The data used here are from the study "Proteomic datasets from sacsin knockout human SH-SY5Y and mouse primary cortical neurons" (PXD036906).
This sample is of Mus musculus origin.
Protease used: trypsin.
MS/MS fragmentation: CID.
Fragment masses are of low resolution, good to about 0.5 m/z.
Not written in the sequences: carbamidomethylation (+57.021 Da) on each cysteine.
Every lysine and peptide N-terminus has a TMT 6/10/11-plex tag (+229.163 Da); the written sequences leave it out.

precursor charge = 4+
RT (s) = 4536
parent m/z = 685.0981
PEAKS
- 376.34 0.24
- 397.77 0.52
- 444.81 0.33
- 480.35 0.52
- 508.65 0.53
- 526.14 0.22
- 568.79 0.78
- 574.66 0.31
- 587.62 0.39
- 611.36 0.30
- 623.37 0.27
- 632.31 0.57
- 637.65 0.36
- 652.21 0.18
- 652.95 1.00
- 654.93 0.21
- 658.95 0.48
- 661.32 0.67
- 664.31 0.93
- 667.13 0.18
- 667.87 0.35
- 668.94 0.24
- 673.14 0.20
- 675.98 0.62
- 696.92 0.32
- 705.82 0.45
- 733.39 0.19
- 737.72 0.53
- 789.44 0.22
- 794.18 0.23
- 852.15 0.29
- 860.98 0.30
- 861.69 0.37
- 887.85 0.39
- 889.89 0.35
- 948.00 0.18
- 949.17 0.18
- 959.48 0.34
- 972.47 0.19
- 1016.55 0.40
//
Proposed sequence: TQCAVVAGPDVFPDPCPGTYK (prob. 90%)
Modified residues: only the fixed ones; Monoisotopic mass: 2736.3657 Da; Precursor error: -0.9 ppm; Share of listed intensity explained: 29%; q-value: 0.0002; Protein: Adhesion G protein-coupled receptor L3 (Adgrl3, Q80TS3); Location: 163-183; Residues whose order the peaks leave open: T1-V5, V6-A7, P9-V11, P13-C16, P17-Y20
Labelled peaks: 376.34 -> y1+, 623.37 -> y3-NH3+, 664.31 -> b11++, 673.14 -> b4-NH3+, 705.82 -> y10++, 737.72 -> b12++, 789.44 -> b5+, 861.69 -> y13++, 889.89 -> y14++, 959.48 -> b7+, 972.47 -> b16++, 1016.55 -> b8+